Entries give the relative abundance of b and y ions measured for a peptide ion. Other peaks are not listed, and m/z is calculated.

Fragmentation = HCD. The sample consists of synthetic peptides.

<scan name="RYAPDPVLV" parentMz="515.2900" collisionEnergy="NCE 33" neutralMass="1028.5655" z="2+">
<msms>
  <p mz="118.086" intensity="7" ann="y1"/>
  <p mz="231.170" intensity="31" ann="y2"/>
  <p mz="302.148" intensity="3" ann="b5++"/>
  <p mz="350.674" intensity="16" ann="b6++"/>
  <p mz="391.209" intensity="5" ann="b3"/>
  <p mz="488.262" intensity="1" ann="b4"/>
  <p mz="603.289" intensity="100" ann="b5"/>
  <p mz="700.341" intensity="30" ann="b6"/>
  <p mz="799.410" intensity="86" ann="b7"/>
  <p mz="912.494" intensity="9" ann="b8"/>
</msms>
</scan>

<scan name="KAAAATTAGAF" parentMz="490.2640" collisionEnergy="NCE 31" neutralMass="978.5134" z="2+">
<msms>
  <p mz="166.086" intensity="100" ann="y1"/>
  <p mz="237.123" intensity="14" ann="y2"/>
  <p mz="271.176" intensity="3" ann="b3"/>
  <p mz="294.145" intensity="3" ann="y3"/>
  <p mz="342.214" intensity="6" ann="b4"/>
  <p mz="343.695" intensity="7" ann="b8++"/>
  <p mz="365.182" intensity="2" ann="y4"/>
  <p mz="372.206" intensity="10" ann="b9++"/>
  <p mz="413.251" intensity="7" ann="b5"/>
  <p mz="514.298" intensity="3" ann="b6"/>
  <p mz="615.346" intensity="10" ann="b7"/>
  <p mz="686.383" intensity="9" ann="b8"/>
  <p mz="743.405" intensity="49" ann="b9"/>
  <p mz="814.442" intensity="37" ann="b10"/>
</msms>
</scan>

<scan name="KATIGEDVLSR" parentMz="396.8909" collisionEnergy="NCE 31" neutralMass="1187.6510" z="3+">
<msms>
  <p mz="175.119" intensity="38" ann="y1"/>
  <p mz="200.139" intensity="5" ann="b2"/>
  <p mz="262.151" intensity="41" ann="y2"/>
  <p mz="301.187" intensity="7" ann="b3"/>
  <p mz="375.235" intensity="100" ann="y3"/>
  <p mz="414.271" intensity="13" ann="b4"/>
  <p mz="464.261" intensity="6" ann="b9++"/>
  <p mz="471.293" intensity="10" ann="b5"/>
  <p mz="474.303" intensity="18" ann="y4"/>
  <p mz="589.330" intensity="24" ann="y5"/>
  <p mz="600.335" intensity="10" ann="b6"/>
  <p mz="715.362" intensity="42" ann="b7"/>
  <p mz="775.394" intensity="3" ann="y7"/>
  <p mz="814.430" intensity="4" ann="b8"/>
</msms>
</scan>

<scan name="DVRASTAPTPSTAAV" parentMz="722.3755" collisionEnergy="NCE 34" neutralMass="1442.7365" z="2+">
<msms>
  <p mz="118.086" intensity="8" ann="y1"/>
  <p mz="189.123" intensity="24" ann="y2"/>
  <p mz="215.103" intensity="2" ann="b2"/>
  <p mz="260.160" intensity="3" ann="y3"/>
  <p mz="351.182" intensity="3" ann="b7++"/>
  <p mz="361.208" intensity="2" ann="y4"/>
  <p mz="371.204" intensity="6" ann="b3"/>
  <p mz="399.709" intensity="7" ann="b8++"/>
  <p mz="442.241" intensity="2" ann="b4"/>
  <p mz="450.233" intensity="11" ann="b9++"/>
  <p mz="498.759" intensity="9" ann="b10++"/>
  <p mz="529.273" intensity="4" ann="b5"/>
  <p mz="542.275" intensity="3" ann="b11++"/>
  <p mz="545.293" intensity="23" ann="y6"/>
  <p mz="628.318" intensity="3" ann="b13++"/>
  <p mz="630.321" intensity="10" ann="b6"/>
  <p mz="646.341" intensity="2" ann="y7"/>
  <p mz="663.836" intensity="2" ann="b14++"/>
  <p mz="701.358" intensity="72" ann="b7"/>
  <p mz="743.393" intensity="6" ann="y8"/>
  <p mz="798.410" intensity="3" ann="b8"/>
  <p mz="899.458" intensity="100" ann="b9"/>
  <p mz="996.511" intensity="2" ann="b10"/>
  <p mz="1083.543" intensity="6" ann="b11"/>
  <p mz="1184.591" intensity="4" ann="b12"/>
  <p mz="1255.628" intensity="5" ann="b13"/>
  <p mz="1326.665" intensity="1" ann="b14"/>
</msms>
</scan>

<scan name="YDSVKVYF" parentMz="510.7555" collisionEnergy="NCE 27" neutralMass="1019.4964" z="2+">
<msms>
  <p mz="166.086" intensity="83" ann="y1"/>
  <p mz="279.098" intensity="94" ann="b2"/>
  <p mz="329.150" intensity="27" ann="y2"/>
  <p mz="366.130" intensity="13" ann="b3"/>
  <p mz="428.218" intensity="6" ann="y3"/>
  <p mz="465.198" intensity="6" ann="b4"/>
  <p mz="556.313" intensity="34" ann="y4"/>
  <p mz="593.293" intensity="7" ann="b5"/>
  <p mz="655.381" intensity="17" ann="y5"/>
  <p mz="692.361" intensity="55" ann="b6"/>
  <p mz="742.413" intensity="100" ann="y6"/>
  <p mz="855.425" intensity="40" ann="b7"/>
  <p mz="857.440" intensity="65" ann="y7"/>
</msms>
</scan>

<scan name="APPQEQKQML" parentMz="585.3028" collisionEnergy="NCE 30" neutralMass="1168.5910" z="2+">
<msms>
  <p mz="132.102" intensity="5" ann="y1"/>
  <p mz="169.097" intensity="49" ann="b2"/>
  <p mz="263.142" intensity="14" ann="y2"/>
  <p mz="391.201" intensity="5" ann="y3"/>
  <p mz="394.208" intensity="3" ann="b4"/>
  <p mz="454.235" intensity="9" ann="b8++"/>
  <p mz="501.258" intensity="34" ann="y8++"/>
  <p mz="519.296" intensity="8" ann="y4"/>
  <p mz="519.755" intensity="5" ann="b9++"/>
  <p mz="549.784" intensity="100" ann="y9++"/>
  <p mz="647.354" intensity="5" ann="y5"/>
  <p mz="651.310" intensity="6" ann="b6"/>
  <p mz="776.397" intensity="9" ann="y6"/>
  <p mz="779.405" intensity="7" ann="b7"/>
  <p mz="904.456" intensity="3" ann="y7"/>
  <p mz="907.463" intensity="10" ann="b8"/>
  <p mz="1001.508" intensity="74" ann="y8"/>
</msms>
</scan>

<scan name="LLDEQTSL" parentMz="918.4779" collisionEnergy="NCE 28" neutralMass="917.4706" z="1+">
<msms>
  <p mz="219.134" intensity="22" ann="y2"/>
  <p mz="227.175" intensity="36" ann="b2"/>
  <p mz="320.182" intensity="23" ann="y3"/>
  <p mz="342.202" intensity="86" ann="b3"/>
  <p mz="448.240" intensity="53" ann="y4"/>
  <p mz="471.245" intensity="73" ann="b4"/>
  <p mz="599.304" intensity="100" ann="b5"/>
  <p mz="700.351" intensity="75" ann="b6"/>
  <p mz="787.383" intensity="36" ann="b7"/>
</msms>
</scan>

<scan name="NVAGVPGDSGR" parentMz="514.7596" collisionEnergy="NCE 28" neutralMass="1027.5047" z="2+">
<msms>
  <p mz="214.119" intensity="37" ann="b2"/>
  <p mz="285.156" intensity="14" ann="b3"/>
  <p mz="294.640" intensity="7" ann="y6++"/>
  <p mz="319.172" intensity="8" ann="y3"/>
  <p mz="342.177" intensity="25" ann="b4"/>
  <p mz="441.246" intensity="9" ann="b5"/>
  <p mz="491.221" intensity="2" ann="y5"/>
  <p mz="588.274" intensity="100" ann="y6"/>
  <p mz="687.342" intensity="6" ann="y7"/>
  <p mz="744.363" intensity="37" ann="y8"/>
  <p mz="815.401" intensity="82" ann="y9"/>
</msms>
</scan>